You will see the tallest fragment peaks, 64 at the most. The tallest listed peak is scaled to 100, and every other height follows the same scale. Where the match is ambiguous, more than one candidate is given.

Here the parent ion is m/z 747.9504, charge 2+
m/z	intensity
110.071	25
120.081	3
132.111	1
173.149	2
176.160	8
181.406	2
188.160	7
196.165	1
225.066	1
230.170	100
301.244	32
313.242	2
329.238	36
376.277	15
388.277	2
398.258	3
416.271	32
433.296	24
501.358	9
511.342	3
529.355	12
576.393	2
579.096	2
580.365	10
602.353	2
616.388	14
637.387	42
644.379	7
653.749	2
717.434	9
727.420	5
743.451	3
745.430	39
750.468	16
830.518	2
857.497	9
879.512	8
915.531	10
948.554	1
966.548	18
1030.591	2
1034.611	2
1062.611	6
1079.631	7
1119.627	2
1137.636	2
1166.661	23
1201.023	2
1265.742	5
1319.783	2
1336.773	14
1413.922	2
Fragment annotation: 120.081 imm. F | 230.170 cleaved tag | 301.244 a1+ | 329.238 b1+ | 376.277 y1+ | 388.277 a2+ | 398.258 b2-H2O+ | 416.271 b2+ | 433.296 y2+ | 501.358 a3+ | 511.342 b3-H2O+ | 529.355 b3+ | 580.365 y3+ | 616.388 b4+ | 637.387 y4+ | 717.434 a5+ | 727.420 b5-H2O+ | 745.430 b5+ | 750.468 y5+ | 879.512 y6+ | 915.531 b7+ | 966.548 y7+ | 1034.611 a8+ | 1062.611 b8+ | 1079.631 y8+ | 1119.627 b9+ | 1166.661 y9+
Call: (+229.16)-VSLSEIGFGK(+229.16)
Confidence: confident
Mods: a TMT 6/10/11-plex tag on the N-terminus and a TMT 6/10/11-plex tag on K10
Monoisotopic mass: 1493.8859 Da
Share of listed intensity explained: 82%
Bonds covered: 9 of 9
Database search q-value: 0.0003
From protein: Cyclin-dependent kinase 16 (CDK16, Q00536)
Location: 152-161
Observed mass: 1493.886 Da

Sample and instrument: This one is from Homo sapiens. Lysate mix (HEK293, K-562, placenta, HepG2) incubated with kinobeads and inhibitor dose series (30 uM start, 5-fold dilution); TMT labelled, no offline fractionation, Orbitrap LC-MS/MS. Experimental condition: material: lysate mix of HEK293, K-562, HepG2 cells and placenta; method: kinobeads pull-down, TMT labelled. Digestion of the proteins employed trypsin.